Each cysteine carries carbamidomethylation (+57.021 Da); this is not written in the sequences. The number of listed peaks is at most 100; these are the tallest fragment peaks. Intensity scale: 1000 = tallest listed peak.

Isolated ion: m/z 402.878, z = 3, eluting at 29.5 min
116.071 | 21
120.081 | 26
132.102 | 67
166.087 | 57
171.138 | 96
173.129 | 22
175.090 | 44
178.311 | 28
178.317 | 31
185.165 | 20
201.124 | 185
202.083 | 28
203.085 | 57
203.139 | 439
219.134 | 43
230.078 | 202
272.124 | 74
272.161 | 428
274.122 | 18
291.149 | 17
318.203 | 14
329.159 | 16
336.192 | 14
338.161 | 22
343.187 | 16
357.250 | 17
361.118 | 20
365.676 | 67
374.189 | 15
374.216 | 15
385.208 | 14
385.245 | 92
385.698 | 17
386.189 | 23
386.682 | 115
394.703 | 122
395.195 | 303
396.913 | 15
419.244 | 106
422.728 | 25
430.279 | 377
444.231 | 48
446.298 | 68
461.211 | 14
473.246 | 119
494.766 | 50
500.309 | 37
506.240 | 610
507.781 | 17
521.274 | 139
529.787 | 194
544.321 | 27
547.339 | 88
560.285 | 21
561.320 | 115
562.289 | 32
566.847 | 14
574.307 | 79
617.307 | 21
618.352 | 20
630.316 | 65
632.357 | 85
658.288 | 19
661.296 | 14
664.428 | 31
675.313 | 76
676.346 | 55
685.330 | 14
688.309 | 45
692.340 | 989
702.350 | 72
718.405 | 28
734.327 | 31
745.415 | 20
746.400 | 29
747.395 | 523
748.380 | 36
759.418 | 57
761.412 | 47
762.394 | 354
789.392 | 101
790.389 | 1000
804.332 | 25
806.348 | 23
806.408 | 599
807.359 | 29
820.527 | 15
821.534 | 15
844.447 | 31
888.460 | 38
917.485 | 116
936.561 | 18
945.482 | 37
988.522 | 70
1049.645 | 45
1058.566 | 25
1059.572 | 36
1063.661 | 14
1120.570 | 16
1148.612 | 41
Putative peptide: AMAKKDPEGLF
Chance of being right: 0.99
Calculated mass: 1205.6114 Da; Share of listed intensity explained: 18%; Cleavages seen: 10 of 10; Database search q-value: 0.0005; Protein match: Retinol-binding protein 4 (RBP4, P02753); Residues: 44-54; Organism: Homo sapiens
Peak identities: F immonium = 120.081; y1 = 166.087; a2 = 175.090; b2 = 203.085; b3 = 274.122; c3 = 291.149; y3 = 336.192; z7++ = 395.195; c4 = 419.244; c9++ = 473.246; z9++ = 494.766; b10++ = 521.274; c10++ = 529.787; c5 = 547.339; z10++ = 560.285; y5 = 562.289; z6 = 661.296; c7 = 759.418; z7 = 789.392; c8 = 888.460; z8 = 917.485; c9 = 945.482; z9 = 988.522; c10 = 1058.566; z10+H = 1120.570

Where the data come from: The sample under study is from Homo sapiens. Recorded for this sample: method: Orbitrap Fusion Lumos, chymotrypsin digest, EThcD. Digest: chymotrypsin. Fragmentation = EThcD.